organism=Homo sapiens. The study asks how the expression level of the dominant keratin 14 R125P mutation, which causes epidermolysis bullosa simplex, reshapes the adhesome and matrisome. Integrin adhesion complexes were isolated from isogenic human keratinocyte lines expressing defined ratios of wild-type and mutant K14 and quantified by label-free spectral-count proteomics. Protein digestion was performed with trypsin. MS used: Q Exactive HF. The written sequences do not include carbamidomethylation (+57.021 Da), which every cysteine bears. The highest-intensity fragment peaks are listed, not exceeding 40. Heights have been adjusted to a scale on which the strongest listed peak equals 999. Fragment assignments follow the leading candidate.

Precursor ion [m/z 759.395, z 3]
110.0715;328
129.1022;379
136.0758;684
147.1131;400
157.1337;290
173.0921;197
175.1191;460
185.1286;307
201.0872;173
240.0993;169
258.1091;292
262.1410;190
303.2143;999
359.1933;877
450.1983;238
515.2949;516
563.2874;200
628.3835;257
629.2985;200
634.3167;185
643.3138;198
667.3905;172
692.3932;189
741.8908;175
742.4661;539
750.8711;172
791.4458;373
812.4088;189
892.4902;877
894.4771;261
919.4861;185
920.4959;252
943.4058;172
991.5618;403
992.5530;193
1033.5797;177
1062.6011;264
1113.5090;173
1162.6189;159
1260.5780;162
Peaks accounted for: no assignments
Possible identities: unidentified